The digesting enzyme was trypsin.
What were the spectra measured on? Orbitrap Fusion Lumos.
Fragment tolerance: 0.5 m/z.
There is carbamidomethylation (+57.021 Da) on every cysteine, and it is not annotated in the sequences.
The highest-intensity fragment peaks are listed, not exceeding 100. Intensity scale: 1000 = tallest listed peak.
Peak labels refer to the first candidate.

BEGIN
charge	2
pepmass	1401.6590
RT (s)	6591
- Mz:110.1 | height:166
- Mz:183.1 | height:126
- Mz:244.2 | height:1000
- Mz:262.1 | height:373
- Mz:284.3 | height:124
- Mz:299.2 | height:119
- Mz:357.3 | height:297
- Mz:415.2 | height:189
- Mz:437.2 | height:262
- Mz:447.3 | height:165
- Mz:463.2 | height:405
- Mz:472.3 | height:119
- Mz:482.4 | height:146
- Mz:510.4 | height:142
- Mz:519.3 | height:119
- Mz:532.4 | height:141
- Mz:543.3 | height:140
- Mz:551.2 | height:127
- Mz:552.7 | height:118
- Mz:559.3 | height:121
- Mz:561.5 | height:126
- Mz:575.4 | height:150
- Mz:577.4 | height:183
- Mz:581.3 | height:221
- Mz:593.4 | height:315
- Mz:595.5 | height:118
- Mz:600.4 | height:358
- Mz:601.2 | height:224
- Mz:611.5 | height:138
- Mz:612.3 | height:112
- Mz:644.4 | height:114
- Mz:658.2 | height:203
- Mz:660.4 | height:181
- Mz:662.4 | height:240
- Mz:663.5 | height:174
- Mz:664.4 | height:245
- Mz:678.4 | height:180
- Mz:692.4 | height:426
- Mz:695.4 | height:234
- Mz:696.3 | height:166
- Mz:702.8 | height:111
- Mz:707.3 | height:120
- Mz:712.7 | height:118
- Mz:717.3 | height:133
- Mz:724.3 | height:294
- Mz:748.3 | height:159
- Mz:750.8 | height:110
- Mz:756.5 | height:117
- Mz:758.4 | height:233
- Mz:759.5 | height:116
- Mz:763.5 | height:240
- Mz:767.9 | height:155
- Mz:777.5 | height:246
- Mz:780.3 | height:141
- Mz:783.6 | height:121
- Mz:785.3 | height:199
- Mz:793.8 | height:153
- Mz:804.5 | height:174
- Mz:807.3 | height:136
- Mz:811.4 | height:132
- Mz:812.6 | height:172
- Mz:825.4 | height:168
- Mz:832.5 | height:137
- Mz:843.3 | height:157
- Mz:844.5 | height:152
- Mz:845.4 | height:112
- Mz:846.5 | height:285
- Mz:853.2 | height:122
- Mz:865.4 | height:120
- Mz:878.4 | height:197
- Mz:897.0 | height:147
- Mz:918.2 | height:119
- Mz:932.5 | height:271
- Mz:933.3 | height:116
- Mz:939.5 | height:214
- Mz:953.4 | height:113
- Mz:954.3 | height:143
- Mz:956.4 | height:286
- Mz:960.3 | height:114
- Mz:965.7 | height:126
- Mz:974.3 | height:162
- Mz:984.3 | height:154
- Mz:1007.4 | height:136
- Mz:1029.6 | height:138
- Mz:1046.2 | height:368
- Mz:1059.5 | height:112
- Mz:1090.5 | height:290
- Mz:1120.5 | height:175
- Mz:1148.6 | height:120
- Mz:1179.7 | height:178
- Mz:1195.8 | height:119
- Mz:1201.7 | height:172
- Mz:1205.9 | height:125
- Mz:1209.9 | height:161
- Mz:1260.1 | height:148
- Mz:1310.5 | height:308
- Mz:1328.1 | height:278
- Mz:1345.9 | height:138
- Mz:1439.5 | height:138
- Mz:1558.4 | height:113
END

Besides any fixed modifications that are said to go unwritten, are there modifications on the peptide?
No modifications to list.

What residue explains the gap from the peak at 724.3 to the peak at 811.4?
Observed difference: 87.1. Matching residue: serine (S). Residue mass: 87.0.

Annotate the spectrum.
244.2 y2
357.3 y3
447.3 b4-NH3
543.3 y4
593.4 b5-H2O
600.4 y5
707.3 b6-NH3
724.3 b6
763.5 y6
777.5 y13(2+)
811.4 b7
956.4 b8-H2O
974.3 b8
1310.5 y11
1439.5 y12

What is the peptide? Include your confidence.
TNFTFLSYFQNEPETGYYGWLPK
Confidence: confident, 99%

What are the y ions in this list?
y2, y3, y4, y5, y6, y11, y12 and y13.

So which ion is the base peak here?
Peak at m/z 244.2, assigned y2: the last 2 residues (PK), charge 1+.